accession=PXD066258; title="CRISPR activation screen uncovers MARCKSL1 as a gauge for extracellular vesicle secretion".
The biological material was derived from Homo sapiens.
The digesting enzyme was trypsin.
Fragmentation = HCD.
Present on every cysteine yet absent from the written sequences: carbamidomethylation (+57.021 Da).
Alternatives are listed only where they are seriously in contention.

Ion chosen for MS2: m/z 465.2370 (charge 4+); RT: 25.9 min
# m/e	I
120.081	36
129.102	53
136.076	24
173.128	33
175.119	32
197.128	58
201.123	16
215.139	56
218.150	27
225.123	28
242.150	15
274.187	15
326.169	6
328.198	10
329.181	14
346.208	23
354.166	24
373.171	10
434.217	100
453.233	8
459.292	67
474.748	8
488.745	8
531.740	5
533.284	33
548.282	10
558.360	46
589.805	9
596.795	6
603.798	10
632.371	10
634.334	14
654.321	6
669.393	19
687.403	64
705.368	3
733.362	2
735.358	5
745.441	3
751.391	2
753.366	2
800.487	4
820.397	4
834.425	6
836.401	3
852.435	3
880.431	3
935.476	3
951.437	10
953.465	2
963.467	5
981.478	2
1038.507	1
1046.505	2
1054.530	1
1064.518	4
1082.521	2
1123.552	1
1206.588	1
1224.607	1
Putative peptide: DKEVANRYFTTVCVR
Confidence in the match: very strong
Calculated monoisotopic mass: 1856.9203 Da | Backbone bonds with an ion: 8 of 14 | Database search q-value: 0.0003 | Source protein: GTPase-activating protein and VPS9 domain-containing protein 1 (GAPVD1, Q14C86) | Position in protein: 1241-1255 | Observed mass: 1856.919 Da
Peak identities: 120.081 [imm F], 136.076 [imm Y], 175.119 [y1], 274.187 [y2], 326.169 [b8+++], 373.171 [b3], 434.217 [y3], 488.745 [b8++], 533.284 [y4], 603.798 [b10-H2O++], 634.334 [y5], 654.321 [b11-H2O++], 1123.552 [b9], 1206.588 [b10-H2O], 1224.607 [b10]